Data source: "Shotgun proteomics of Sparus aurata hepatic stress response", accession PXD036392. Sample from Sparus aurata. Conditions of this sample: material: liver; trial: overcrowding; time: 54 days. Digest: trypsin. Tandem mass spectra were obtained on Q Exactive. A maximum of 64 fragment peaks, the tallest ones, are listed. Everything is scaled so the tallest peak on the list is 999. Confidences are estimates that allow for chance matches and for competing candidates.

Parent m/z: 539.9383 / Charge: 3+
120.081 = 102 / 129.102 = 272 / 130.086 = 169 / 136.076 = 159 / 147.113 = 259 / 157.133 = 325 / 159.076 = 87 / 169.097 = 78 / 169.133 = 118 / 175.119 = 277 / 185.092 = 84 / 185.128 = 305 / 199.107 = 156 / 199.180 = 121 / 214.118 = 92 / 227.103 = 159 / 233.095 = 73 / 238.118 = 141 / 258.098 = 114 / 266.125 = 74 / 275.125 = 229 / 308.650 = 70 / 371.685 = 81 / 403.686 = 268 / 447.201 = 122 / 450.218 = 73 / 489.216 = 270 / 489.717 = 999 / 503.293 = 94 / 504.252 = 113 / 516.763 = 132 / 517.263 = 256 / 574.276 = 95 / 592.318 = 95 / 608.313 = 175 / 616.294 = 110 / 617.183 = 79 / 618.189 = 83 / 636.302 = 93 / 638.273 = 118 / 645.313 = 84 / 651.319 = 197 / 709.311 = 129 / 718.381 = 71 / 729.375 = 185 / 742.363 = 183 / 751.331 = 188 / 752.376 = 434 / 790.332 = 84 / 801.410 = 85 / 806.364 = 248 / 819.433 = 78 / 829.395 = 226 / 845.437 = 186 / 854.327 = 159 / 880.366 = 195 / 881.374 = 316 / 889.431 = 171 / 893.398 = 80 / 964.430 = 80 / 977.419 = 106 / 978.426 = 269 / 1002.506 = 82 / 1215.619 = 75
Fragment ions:
| m/z | ion |
|---|---|
| 175.12 | y1+ |
| 504.25 | y4+ |
| 651.32 | y5+ |
| 889.43 | y7+ |
| 1002.51 | y8+ |
| 1215.62 | y10+ |
| 608.31 | y10++ |
| 275.13 | b2+ |
| 616.29 | b5+ |
| 308.65 | b5++ |
| 729.38 | b6+ |
| 120.08 | immonium F |
Rank 1: HHQVNIHTFNQSR
Est. probability: 0.99
Competing matches: none
Theoretical neutral mass: 1616.7920 Da
Share of listed intensity explained: 17%
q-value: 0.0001
Observed mass: 1616.793 Da